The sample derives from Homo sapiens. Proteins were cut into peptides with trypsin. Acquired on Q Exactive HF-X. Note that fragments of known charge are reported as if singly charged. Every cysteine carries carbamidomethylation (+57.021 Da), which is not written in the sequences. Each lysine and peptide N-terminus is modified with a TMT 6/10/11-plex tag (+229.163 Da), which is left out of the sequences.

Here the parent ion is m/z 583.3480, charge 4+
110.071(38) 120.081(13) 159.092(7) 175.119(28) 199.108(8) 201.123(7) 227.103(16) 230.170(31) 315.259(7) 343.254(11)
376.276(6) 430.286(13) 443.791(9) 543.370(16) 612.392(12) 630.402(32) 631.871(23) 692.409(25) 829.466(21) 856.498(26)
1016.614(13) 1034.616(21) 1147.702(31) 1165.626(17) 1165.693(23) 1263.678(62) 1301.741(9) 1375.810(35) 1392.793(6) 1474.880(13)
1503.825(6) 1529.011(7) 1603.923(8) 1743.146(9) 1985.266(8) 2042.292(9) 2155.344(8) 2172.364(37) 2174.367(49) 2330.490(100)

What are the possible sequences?
LSLSPEVLDLTSNSLKR, very high, 99%

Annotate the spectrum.
175.119  y1
1034.616  y7
1147.702  y8
631.871  y9^2+
1375.810  y10
1474.880  y11
1603.923  y12
343.254  b1
430.286  b2
543.370  b3
630.402  b4
856.498  b6
1016.614  y7-H2O
612.392  b4-H2O
315.259  a1
1165.693  precursor^2+
230.170  intact tag

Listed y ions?
y1, y7, y8, y9, y10, y11 and y12.

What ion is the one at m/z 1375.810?
m/z: 1375.810 | Ion: y10 | Description: the last 10 residues (LDLTSNSLKR), charge 1+

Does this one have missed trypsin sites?
1 in total, after K16.

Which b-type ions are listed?
b1, b2, b3, b4 and b6.